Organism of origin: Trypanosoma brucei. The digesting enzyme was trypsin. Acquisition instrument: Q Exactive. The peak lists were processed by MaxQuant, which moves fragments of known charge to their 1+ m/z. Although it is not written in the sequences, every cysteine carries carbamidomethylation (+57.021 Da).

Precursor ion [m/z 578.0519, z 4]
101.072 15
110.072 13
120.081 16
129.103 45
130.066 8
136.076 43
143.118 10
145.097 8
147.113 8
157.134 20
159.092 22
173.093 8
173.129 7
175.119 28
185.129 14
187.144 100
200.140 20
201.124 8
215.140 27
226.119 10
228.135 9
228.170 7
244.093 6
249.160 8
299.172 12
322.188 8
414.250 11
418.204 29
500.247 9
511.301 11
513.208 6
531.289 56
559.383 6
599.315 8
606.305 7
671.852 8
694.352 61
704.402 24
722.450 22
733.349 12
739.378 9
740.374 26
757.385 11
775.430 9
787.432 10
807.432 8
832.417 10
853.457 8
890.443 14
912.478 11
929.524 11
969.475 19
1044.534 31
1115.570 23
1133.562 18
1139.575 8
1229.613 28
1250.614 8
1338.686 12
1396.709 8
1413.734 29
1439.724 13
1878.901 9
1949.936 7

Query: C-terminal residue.
Arginine, R.

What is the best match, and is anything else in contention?
1. LRDDVASITAQAVHVEAQTER [99%]

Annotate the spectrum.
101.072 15 Q immonium
110.072 13 H immonium
120.081 16 n/a
129.103 45 n/a
130.066 8 n/a
136.076 43 n/a
143.118 10 n/a
145.097 8 n/a
147.113 8 n/a
157.134 20 n/a
159.092 22 n/a
173.093 8 n/a
173.129 7 n/a
175.119 28 y1
185.129 14 n/a
187.144 100 n/a
200.140 20 n/a
201.124 8 n/a
215.140 27 n/a
226.119 10 n/a
228.135 9 n/a
228.170 7 n/a
244.093 6 n/a
249.160 8 n/a
299.172 12 n/a
322.188 8 n/a
414.250 11 n/a
418.204 29 n/a
500.247 9 b4
511.301 11 n/a
513.208 6 n/a
531.289 56 n/a
559.383 6 n/a
599.315 8 b5
606.305 7 n/a
671.852 8 n/a
694.352 61 n/a
704.402 24 n/a
722.450 22 n/a
733.349 12 y6
739.378 9 n/a
740.374 26 n/a
757.385 11 b7
775.430 9 n/a
787.432 10 n/a
807.432 8 n/a
832.417 10 y7
853.457 8 n/a
890.443 14 n/a
912.478 11 n/a
929.524 11 n/a
969.475 19 y8
1044.534 31 n/a
1115.570 23 n/a
1133.562 18 n/a
1139.575 8 y10
1229.613 28 n/a
1250.614 8 y11-NH3
1338.686 12 y12
1396.709 8 n/a
1413.734 29 n/a
1439.724 13 y13
1878.901 9 n/a
1949.936 7 n/a

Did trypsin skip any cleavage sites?
1 left uncut: after R2.

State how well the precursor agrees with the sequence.
The calculated m/z comes out at 578.0516, for an error of +0.6 ppm.